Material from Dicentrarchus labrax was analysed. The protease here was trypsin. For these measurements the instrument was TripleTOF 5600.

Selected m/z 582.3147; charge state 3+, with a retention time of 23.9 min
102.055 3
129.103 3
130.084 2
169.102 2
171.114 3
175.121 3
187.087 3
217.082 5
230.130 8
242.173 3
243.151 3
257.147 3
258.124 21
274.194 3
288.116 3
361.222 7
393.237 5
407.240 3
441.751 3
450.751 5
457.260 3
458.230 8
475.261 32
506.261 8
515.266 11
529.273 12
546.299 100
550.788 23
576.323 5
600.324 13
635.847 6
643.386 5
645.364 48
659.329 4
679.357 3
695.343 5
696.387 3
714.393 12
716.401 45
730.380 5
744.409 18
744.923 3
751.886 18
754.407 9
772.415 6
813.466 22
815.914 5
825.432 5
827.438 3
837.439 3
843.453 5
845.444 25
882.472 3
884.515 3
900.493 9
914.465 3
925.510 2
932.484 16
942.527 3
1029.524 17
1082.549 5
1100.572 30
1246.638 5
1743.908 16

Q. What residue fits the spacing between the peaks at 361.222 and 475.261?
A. The gap comes to 114.039. The residue that fits is asparagine (N), residue mass 114.043.

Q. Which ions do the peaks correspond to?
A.
175.121: y_1
361.222: y_3
475.261: y_4
546.299: y_5
645.364: y_6
716.401: y_7
845.444: y_8
932.484: y_9
1246.638: y_12
744.409: y_14++
837.439: y_15++
258.124: b_2
714.393: b_6
813.466: b_7
407.240: b_7++
900.493: b_8
450.751: b_8++
1029.524: b_9
515.266: b_9++
1100.572: b_10
550.788: b_10++
600.324: b_11++
635.847: b_12++
457.260: y_4-H2O
458.230: y_4-NH3
529.273: y_5-NH3
827.438: y_8-H2O
914.465: y_9-H2O
679.357: y_13-NH3++
696.387: b_6-H2O
882.472: b_8-H2O
441.751: b_8-H2O++
506.261: b_9-H2O++
1082.549: b_10-H2O
230.130: a_2
576.323: p-H2O+++
171.114: internal AV
217.082: internal SE
288.116: internal SEA
102.055: imm E

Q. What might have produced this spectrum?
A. AWLKTNVSEAVANSVR
Chance of being right: 99%
Alternative assignments: none found

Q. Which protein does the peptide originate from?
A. Triosephosphate isomerase (tpi1b, A0A8C4EEL3), residues 189 to 204.